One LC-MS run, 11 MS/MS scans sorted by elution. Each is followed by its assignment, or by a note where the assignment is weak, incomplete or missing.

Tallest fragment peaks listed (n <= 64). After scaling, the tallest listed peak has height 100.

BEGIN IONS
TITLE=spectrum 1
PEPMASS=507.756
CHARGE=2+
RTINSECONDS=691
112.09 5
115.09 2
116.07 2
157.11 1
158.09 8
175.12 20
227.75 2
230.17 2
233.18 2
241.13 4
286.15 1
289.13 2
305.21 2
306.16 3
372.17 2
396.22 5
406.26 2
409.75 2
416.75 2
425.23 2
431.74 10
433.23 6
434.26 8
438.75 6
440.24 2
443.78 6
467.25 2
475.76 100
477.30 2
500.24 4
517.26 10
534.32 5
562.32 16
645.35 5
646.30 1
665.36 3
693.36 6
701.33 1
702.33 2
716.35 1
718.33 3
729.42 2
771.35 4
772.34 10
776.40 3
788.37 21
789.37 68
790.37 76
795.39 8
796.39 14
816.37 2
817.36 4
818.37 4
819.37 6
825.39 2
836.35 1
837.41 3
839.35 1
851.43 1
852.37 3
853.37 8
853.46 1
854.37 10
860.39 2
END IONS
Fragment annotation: no assignments
Interpretation: not identified

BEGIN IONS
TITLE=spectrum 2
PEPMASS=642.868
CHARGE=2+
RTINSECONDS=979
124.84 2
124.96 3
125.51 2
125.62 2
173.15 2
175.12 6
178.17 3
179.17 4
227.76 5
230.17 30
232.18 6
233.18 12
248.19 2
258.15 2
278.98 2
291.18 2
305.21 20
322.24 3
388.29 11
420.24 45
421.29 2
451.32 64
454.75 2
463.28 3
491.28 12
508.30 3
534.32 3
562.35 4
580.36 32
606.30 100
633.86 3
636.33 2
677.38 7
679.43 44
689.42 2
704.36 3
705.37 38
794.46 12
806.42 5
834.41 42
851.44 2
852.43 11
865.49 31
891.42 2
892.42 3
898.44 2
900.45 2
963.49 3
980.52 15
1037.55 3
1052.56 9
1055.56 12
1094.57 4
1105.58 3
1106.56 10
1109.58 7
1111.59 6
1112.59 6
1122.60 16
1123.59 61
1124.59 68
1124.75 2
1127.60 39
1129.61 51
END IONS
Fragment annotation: no assignments
Interpretation: unidentified

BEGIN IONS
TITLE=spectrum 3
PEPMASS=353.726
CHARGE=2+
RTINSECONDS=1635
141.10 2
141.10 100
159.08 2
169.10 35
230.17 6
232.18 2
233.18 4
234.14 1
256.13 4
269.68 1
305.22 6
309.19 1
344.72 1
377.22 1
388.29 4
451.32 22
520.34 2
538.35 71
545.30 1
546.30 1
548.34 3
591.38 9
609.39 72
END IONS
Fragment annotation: no assignments
Interpretation: unidentified

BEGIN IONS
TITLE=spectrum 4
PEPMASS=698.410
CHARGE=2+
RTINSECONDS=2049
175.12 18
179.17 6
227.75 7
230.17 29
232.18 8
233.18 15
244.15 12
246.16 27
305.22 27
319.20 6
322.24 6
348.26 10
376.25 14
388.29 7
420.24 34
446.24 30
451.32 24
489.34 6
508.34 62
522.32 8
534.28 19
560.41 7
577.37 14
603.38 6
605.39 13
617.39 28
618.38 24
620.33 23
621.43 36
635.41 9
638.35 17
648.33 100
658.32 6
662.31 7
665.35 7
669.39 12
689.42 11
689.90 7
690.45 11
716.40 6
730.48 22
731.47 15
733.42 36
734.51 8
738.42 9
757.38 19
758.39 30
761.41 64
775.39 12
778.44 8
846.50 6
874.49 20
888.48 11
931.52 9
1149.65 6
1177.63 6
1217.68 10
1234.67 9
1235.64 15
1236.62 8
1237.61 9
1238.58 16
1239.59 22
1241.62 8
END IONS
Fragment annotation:
m/z 451.32: y1+
m/z 508.34: y2+
m/z 621.43: y3+
m/z 420.24: b1+
m/z 534.28: b2+
m/z 775.39: b5+
m/z 888.48: b6+
m/z 690.45: y4-H2O+
m/z 757.38: b5-H2O+
m/z 689.90: p-NH3++
m/z 305.22: tag ion
Interpretation: [TMTpro]-DNPGSIGK[TMTpro] 70%

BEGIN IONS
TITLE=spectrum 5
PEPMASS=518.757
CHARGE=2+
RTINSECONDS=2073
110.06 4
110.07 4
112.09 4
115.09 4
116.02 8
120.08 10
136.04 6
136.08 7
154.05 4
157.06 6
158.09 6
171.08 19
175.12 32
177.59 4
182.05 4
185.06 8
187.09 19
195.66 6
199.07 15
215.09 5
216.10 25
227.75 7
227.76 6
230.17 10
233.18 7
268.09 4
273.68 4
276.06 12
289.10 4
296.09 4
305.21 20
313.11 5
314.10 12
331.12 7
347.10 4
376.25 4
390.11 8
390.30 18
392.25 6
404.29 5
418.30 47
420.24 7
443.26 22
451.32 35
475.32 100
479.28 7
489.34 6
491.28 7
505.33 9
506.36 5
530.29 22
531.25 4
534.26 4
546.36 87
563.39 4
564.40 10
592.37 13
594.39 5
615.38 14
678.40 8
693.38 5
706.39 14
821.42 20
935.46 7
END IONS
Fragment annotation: no assignments
Interpretation: not identified

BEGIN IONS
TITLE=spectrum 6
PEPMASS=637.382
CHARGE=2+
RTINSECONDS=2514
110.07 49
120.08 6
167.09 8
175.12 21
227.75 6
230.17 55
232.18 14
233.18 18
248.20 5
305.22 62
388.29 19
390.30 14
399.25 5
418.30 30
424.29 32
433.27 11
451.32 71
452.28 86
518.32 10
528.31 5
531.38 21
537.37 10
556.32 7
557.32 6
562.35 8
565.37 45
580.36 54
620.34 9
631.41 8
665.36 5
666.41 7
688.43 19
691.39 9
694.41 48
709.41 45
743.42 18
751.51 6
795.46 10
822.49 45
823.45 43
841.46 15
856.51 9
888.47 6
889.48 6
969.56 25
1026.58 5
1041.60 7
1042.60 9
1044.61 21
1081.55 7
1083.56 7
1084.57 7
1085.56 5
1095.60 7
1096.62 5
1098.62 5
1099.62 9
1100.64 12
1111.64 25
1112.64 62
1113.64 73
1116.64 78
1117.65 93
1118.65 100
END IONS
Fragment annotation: no assignments
Interpretation: unknown

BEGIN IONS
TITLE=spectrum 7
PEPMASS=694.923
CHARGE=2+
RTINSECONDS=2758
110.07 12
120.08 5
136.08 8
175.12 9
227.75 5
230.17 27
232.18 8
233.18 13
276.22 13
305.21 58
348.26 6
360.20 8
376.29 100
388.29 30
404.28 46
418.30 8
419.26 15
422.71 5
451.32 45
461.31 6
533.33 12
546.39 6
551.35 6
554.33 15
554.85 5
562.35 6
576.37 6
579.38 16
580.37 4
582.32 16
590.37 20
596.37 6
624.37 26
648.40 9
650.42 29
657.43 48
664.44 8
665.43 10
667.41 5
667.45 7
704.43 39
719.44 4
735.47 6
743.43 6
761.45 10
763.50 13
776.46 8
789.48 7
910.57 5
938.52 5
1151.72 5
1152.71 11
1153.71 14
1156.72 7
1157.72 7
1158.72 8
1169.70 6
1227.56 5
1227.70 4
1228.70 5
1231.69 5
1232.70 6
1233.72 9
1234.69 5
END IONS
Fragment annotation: no assignments
Interpretation: unidentified

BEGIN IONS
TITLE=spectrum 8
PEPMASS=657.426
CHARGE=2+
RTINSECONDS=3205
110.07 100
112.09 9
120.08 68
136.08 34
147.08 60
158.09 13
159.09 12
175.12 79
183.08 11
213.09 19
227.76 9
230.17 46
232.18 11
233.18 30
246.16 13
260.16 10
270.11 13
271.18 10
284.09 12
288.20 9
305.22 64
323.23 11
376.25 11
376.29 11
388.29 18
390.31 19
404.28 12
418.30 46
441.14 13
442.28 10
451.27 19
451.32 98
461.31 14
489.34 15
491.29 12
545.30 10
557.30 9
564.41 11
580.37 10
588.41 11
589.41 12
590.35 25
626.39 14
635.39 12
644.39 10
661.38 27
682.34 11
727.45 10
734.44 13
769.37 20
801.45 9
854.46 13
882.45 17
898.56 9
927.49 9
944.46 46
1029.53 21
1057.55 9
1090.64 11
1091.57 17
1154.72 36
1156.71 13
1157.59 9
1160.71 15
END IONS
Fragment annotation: no assignments
Interpretation: unassigned

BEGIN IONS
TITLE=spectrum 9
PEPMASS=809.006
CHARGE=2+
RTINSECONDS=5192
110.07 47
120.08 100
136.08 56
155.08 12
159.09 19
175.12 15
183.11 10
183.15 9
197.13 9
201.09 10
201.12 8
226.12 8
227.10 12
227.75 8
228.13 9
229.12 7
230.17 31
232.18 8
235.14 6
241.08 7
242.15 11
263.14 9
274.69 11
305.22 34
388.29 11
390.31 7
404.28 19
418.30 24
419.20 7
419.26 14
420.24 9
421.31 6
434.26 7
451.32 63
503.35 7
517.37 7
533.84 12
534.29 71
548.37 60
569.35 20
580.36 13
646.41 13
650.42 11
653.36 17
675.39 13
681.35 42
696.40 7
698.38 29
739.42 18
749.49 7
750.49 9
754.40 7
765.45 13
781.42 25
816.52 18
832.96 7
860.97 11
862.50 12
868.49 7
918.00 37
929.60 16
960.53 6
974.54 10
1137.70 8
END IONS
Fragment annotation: no assignments
Interpretation: not identified

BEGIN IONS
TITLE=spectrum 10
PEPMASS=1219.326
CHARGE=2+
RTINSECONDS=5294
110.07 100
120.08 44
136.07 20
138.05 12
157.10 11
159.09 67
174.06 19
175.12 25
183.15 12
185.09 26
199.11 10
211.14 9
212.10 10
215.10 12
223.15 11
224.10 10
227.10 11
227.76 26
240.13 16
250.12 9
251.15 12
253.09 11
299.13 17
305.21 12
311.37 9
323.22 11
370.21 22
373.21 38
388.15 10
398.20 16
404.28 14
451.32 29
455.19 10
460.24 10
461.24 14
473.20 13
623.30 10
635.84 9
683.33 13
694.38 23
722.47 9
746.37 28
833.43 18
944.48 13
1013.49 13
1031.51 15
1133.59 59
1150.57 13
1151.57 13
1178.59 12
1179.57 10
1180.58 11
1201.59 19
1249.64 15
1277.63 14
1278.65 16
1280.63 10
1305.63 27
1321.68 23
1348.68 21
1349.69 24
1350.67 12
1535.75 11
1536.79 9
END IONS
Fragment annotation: no assignments
Interpretation: no peptide assigned

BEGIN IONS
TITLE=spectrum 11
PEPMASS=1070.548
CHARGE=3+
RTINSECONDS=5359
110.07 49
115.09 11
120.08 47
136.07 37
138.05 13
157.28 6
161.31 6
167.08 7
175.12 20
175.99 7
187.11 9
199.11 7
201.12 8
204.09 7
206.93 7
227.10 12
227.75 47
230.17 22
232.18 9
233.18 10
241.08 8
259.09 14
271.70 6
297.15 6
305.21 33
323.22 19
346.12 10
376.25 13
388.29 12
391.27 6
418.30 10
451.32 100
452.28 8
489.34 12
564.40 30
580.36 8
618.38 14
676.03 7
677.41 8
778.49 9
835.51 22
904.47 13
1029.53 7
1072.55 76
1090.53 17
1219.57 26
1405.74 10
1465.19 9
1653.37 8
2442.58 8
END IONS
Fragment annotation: no assignments
Interpretation: unidentified

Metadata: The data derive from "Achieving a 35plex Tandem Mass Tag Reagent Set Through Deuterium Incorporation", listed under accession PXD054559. The sample comes from Homo sapiens. Sample details: material: cells. The digest was prepared with trypsin. Peptides were fragmented with HCD.